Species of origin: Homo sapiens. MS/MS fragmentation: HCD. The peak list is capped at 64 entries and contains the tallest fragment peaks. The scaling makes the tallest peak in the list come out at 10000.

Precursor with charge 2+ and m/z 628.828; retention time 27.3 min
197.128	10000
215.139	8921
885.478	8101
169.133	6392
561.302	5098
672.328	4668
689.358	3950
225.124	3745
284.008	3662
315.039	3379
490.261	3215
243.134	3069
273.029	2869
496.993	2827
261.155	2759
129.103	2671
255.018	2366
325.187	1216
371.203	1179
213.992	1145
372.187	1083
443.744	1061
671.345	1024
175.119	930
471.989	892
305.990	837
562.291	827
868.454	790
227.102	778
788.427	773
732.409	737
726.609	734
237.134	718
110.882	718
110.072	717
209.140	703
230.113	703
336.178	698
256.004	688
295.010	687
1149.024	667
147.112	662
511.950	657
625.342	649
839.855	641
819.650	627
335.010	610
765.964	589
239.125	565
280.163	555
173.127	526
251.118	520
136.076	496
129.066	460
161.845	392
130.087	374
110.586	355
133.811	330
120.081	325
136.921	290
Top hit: ELEPVQATQNK
Posterior probability: 99%
Not ruled out: nothing close
PTMs: none | Elemental formula: C53H89N15O20 | Theoretical neutral mass: 1255.6408 Da | Explained intensity: 66% | Cleavages seen: 8 of 10 | Species: Homo sapiens | Measured neutral mass: 1255.641 Da | Residues the ladder does not order: E1-L2, T8-Q9
Fragment assignments: 129.103: y1-H2O+; 130.087: y1-NH3+; 147.112: y1+; 169.133: internal PV-CO; 197.128: internal PV; 215.139: a2+; 225.124: b2-H2O+; 227.102: internal EP; 230.113: internal TQ; 243.134: b2+; 261.155: y2+; 325.187: internal PVQ; 336.178: y6-H2O++; 371.203: y3-H2O+; 372.187: y3-NH3+; 490.261: y4+; 561.302: y5+; 671.345: y6-H2O+; 672.328: y6-NH3+; 689.358: y6+; 788.427: y7+; 885.478: y8+